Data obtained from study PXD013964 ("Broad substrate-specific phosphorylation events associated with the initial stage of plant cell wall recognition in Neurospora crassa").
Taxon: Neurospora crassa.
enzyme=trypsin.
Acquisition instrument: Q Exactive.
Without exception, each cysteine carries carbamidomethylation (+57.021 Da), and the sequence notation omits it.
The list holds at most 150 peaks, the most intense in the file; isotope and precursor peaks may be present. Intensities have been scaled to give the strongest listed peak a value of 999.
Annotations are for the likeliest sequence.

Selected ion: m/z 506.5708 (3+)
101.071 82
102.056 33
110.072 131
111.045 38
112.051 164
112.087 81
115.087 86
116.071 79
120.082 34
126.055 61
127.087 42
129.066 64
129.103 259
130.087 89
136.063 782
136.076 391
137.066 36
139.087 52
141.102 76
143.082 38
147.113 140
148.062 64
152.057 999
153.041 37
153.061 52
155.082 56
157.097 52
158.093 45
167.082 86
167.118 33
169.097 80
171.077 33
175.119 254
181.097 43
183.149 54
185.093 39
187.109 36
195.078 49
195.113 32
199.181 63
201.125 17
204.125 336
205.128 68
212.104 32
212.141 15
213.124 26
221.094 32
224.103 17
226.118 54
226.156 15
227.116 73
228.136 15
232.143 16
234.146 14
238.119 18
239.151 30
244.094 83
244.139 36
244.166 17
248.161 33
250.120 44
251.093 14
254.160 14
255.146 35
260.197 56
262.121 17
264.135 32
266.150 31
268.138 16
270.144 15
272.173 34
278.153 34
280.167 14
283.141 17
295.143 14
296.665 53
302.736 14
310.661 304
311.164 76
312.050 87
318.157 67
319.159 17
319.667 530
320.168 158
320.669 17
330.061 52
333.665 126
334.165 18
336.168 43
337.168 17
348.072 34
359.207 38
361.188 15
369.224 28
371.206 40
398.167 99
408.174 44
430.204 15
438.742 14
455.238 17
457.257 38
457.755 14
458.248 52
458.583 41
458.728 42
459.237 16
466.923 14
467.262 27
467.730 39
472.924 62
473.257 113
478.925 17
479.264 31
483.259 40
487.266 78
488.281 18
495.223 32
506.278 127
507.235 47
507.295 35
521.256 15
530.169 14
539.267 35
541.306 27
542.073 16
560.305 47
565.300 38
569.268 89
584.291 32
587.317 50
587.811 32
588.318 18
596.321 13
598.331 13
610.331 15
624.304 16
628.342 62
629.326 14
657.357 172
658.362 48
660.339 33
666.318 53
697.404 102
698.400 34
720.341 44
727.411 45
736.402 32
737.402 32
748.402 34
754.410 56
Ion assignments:
147.113,y1 +K
260.197,y2 +L
560.305,y5 +AND
657.357,y6 +P
754.410,y7 +P
371.206,b3 +VRD
129.103,y1-H2O
130.087,y1-NH3
736.402,y7-H2O
239.151,b2-NH3
569.268,b5-H3PO4
666.318,b6-H3PO4
333.665,b6-H3PO4(2+)
102.056,imm. E
112.087,imm. R-NH3
334.165,b6-H3PO4(2+)+i
658.362,y6+i
Assignment: VRDES(ph)PPPANDLK, 90%
Mods: phosphorylation on S5 | Elemental formula: C61H101N18O25P | Precursor error: -1.1 ppm | Matched intensity: 13% | Protein: Rad4 family protein (NCU06585, Q7S8M9) | Position in protein: 10-22 | Neutral mass: 1516.691 Da | Residues whose order the peaks leave open: V1-D3, E4-P6, A9-D11